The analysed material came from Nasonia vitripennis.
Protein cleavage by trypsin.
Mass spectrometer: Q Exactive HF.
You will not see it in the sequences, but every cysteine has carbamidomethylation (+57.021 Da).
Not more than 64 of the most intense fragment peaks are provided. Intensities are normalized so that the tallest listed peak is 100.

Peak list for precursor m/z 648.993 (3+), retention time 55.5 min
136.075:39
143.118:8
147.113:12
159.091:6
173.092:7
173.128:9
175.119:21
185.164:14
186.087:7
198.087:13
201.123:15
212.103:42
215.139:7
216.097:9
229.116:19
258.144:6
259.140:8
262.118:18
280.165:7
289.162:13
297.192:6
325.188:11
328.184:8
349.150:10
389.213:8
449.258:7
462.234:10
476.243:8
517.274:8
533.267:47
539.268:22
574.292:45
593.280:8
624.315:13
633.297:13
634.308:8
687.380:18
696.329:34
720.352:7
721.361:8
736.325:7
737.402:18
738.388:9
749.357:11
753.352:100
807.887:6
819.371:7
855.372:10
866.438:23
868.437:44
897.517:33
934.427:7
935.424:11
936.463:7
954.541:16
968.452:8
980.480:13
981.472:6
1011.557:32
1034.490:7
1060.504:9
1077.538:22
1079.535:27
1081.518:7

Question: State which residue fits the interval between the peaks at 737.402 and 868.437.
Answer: The gap amounts to 131.035; the matching residue is methionine (M) at residue mass 131.040.

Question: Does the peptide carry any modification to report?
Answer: No.

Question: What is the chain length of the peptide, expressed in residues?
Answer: 17 residues.

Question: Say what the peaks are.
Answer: 147.113 -> y1 | 389.213 -> y3 | 476.243 -> y4 | 533.267 -> y5 | 696.329 -> y6 | 753.352 -> y7 | 866.438 -> y8 | 980.480 -> y9 | 1077.538 -> y10 | 539.268 -> y10^2 | 624.315 -> b5 | 737.402 -> b6 | 868.437 -> b7 | 1079.535 -> b9 | 258.144 -> y2-NH3 | 736.325 -> y7-NH3 | 1060.504 -> y10-NH3 | 259.140 -> b2-NH3 | 186.087 -> int. GQ | 212.103 -> int. PN | 325.188 -> int. PNI | 349.150 -> int. GQY | 462.234 -> int. GQYL | 136.075 -> Y immonium

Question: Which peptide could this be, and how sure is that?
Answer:
1) FKGQYLMPNIGYGSNQK - near certain, 99%

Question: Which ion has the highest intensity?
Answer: What appears at m/z 753.352 is y7, namely the last 7 residues (GYGSNQK), charge 1+.

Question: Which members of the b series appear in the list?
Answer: b5, b6, b7 and b9.

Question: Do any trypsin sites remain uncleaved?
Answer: Yes, 1; the enzyme did not cut after K2.

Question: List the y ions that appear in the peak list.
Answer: y1, y3, y4, y5, y6, y7, y8, y9 and y10.